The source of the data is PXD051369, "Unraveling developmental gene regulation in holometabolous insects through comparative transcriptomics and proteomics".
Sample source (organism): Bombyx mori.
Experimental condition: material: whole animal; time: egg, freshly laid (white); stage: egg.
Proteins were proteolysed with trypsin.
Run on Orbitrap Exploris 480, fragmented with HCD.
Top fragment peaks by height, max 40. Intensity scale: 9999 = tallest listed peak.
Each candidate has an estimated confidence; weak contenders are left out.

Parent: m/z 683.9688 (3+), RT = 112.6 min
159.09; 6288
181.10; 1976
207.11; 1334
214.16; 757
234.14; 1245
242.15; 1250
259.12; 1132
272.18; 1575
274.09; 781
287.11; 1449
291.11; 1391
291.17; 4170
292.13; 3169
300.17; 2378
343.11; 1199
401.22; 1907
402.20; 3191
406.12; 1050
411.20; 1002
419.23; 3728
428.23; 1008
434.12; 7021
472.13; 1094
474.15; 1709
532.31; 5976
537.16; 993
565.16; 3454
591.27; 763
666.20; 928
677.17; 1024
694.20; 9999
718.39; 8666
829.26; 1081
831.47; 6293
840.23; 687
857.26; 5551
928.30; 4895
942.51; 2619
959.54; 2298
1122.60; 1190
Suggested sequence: [Formyl]-MNC[Carbamidomethyl]MEYAYQLWLQGSK
Assignment confidence: 90%
Modifications: formylation on the N-terminus and carbamidomethylation on C3; Molecular formula: C90H132N22O27S3; Calculated monoisotopic mass: 2048.8794 Da; Share of listed intensity explained: 86%; Bonds covered: 13 of 15; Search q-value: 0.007; Observed mass: 2048.885 Da
Annotation: 159.09 imm W, 214.16 int. QL-CO, 234.14 y2, 242.15 int. QL, 272.18 int. LW-CO, 274.09 b2, 291.17 y3, 292.13 int. YQ, 300.17 int. LW, 401.22 y4-H2O, 402.20 y4-NH3, 406.12 a3, 419.23 y4, 428.23 int. QLW, 434.12 b3, 532.31 y5, 537.16 a4, 565.16 b4, 666.20 a5, 677.17 b5-NH3, 694.20 b5, 718.39 y6, 831.47 y7, 857.26 b6, 928.30 b7, 942.51 y8-NH3, 959.54 y8, 1122.60 y9